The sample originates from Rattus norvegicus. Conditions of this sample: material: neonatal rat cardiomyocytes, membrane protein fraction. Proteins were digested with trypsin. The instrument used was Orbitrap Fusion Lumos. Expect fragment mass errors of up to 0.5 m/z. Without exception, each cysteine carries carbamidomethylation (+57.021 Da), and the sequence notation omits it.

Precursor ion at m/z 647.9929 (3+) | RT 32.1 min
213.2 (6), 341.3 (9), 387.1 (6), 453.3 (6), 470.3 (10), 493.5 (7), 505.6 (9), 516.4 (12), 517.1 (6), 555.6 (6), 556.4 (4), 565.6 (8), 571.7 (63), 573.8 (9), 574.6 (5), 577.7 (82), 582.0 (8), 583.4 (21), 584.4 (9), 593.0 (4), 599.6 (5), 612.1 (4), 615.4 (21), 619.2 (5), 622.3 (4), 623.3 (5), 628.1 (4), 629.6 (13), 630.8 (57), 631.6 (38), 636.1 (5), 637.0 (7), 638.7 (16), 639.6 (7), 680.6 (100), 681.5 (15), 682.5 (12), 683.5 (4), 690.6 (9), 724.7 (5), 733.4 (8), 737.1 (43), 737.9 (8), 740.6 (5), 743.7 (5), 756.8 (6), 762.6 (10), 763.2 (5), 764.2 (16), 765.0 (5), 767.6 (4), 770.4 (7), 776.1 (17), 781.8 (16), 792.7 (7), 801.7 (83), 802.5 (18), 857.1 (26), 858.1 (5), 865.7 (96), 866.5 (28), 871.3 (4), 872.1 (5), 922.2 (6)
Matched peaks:
mz,ion
680.6,y13^2
865.7,y16^2
801.7,y15^2
577.7,y16^3
630.8,y12^2
737.1,y14^2
583.4,b5
615.4,y17^3
516.4,y10^2
470.3,b4
341.3,b3
573.8,y11^2
584.4,b5+i
453.3,b4-NH3
213.2,b2
922.2,y17^2
Potential peptides:
1) VLQELVNDGSDDRPAGTR | 0.99
PTMs: none; Elemental formula: C79H132N26O31; Bond coverage: 8 of 17; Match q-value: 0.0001; From protein: PDZ and LIM domain protein 3 (Pdlim3, Q66HS7); Protein positions: 254-271; Precursor neutral mass: 1940.957 Da; Residues the ladder does not order: G9-R18